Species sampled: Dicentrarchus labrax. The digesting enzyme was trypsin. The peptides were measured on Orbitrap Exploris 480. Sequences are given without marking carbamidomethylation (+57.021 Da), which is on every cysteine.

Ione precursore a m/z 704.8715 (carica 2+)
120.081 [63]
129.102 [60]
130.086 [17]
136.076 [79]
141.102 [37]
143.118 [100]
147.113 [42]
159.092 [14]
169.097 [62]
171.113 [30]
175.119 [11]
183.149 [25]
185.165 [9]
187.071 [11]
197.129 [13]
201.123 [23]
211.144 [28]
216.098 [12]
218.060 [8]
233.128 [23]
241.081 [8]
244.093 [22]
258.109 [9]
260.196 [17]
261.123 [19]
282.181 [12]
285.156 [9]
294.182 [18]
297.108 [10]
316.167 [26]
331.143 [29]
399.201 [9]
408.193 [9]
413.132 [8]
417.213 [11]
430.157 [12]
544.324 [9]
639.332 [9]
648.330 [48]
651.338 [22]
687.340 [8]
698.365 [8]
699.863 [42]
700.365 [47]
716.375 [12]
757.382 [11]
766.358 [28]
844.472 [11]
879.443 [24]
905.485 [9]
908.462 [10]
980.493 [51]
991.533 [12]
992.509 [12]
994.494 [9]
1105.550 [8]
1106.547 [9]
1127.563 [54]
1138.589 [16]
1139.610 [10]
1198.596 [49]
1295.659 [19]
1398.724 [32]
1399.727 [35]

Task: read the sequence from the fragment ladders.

The precursor is at m/z 704.8715, its charge is 2+, and its neutral mass is 1407.728 Da.

y ladder as read from the C-terminus, with water plus a proton (19.018) as the base:
y1 147.113: +128.095 = K
y2 260.196: +113.083 = L/I
y? 651.338: +391.142 = a gap (residues unknown)
y? 766.358: +115.020 = D
y? 879.443: +113.085 = L/I
y? 980.493: +101.050 = T
y? 1127.563: +147.070 = F
y? 1198.596: +71.033 = A
y? 1295.659: +97.063 = P
The whole peptide (MH+) lies 113.08 above the last y ion, matching L/I

b ladder (N-terminus first), start = proton (1.007):
b2 211.144: +210.137 = tentatively L/I + P, order unknown
b3 282.181: +71.037 = A
b? 905.485: +623.304 = a gap (residues unknown)

Joining the ladders at b 905.485 and y 651.338: 147.08 = F
Joining the ladders at b 905.485 and y 260.196: 244.06 = tentatively D + E, order unknown

The steps fix LPAFTLDF[gap 244.06]LK, where a mass stands for residues that they leave open. L stands for leucine or isoleucine, which have the same mass.

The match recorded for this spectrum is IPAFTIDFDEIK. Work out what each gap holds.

The gap of 244.06 is DE, calculated 244.070.
Total: 1407.729 Da calculated, 1407.728 Da from the precursor.

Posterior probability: 0.99
Fragment ions:
immonium F 120.08
y1-H2O 129.10
y1-NH3 130.09
y1 147.11
a2 183.15
b2 211.14
y2 260.20
b3 282.18
PAF internal 316.17
PAFT internal 417.21
y11^2 648.33
y5 651.34
y6 766.36
y7 879.44
b8 905.49
y8 980.49
y9 1127.56
y10 1198.60
y11 1295.66